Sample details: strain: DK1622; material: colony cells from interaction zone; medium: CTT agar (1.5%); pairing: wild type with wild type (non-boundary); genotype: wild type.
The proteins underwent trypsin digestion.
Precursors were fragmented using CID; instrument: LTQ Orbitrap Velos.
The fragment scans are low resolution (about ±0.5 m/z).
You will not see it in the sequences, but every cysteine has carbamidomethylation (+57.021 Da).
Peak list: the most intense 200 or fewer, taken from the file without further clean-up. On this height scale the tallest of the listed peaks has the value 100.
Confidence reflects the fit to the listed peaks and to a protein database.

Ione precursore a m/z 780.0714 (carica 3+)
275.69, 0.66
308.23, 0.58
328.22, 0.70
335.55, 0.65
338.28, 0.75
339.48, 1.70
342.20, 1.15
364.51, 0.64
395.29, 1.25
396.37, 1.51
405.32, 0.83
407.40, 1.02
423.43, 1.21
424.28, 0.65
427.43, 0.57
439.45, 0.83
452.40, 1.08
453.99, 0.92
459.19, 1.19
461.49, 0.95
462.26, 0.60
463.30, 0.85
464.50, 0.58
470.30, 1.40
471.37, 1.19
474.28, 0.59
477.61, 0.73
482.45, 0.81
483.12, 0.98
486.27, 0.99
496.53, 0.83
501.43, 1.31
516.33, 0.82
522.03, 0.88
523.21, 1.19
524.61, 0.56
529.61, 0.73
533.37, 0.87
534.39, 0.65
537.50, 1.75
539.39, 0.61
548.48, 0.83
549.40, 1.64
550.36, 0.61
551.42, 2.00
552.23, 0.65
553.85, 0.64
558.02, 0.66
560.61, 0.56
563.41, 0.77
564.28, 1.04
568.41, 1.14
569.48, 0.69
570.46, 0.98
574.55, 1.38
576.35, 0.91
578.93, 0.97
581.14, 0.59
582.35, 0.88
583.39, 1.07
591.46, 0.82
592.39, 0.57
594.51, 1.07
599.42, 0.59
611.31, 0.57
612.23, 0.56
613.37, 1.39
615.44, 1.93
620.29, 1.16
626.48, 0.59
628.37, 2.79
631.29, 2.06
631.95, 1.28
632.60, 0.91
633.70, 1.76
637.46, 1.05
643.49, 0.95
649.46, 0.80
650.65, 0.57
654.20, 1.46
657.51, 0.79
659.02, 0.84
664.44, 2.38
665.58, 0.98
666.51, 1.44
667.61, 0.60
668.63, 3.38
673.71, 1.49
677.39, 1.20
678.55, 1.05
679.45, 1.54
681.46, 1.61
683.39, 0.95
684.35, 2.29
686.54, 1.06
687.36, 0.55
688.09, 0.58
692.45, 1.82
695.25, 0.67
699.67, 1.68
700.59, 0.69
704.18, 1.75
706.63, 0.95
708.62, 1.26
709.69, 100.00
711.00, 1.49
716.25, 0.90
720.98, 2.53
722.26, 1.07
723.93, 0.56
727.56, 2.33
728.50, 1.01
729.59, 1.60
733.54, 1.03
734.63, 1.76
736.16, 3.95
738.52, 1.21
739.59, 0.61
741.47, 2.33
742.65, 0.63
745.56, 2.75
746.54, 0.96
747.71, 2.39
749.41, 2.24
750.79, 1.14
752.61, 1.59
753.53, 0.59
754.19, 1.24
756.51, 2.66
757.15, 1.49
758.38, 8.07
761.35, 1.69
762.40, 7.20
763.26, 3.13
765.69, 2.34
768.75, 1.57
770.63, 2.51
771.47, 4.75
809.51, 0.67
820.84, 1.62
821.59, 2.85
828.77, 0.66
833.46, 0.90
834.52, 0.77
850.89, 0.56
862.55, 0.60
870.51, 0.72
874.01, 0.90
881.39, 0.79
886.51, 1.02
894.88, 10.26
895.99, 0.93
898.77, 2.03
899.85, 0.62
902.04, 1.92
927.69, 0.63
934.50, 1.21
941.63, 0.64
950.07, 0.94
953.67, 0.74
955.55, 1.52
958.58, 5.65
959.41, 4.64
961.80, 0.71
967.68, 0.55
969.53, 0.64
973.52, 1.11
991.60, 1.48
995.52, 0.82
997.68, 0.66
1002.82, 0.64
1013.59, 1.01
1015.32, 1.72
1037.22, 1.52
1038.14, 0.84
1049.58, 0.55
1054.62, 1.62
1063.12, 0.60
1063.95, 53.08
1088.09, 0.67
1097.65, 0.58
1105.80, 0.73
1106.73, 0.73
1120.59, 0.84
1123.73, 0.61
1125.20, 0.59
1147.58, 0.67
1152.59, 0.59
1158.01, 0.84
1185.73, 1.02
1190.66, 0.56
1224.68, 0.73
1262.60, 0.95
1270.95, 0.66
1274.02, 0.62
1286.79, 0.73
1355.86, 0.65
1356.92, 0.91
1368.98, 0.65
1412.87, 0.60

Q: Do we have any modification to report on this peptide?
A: No modification to report.

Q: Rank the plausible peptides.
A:
#1 VLPLQFEAGQDAQSLGLTGHEK (prob. 0.99)

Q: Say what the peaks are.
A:
y_6: 684.35
y_7 +G: 741.47
y_12^2: 628.37
y_14^2 +GQ: 720.98
y_15^2 +A: 756.51
y_17^2 +FE: 894.88
y_18^2 +Q: 958.58
y_20^2 +PL: 1063.95
y_20^3: 709.69
b_5: 551.42
b_5+i: 552.23
y_7+i: 742.65

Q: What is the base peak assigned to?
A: What appears at m/z 709.69 is y_20^3, namely the last 20 residues (PLQFEAGQDAQSLGLTGHEK), charge 3+.

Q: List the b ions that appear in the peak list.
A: b5.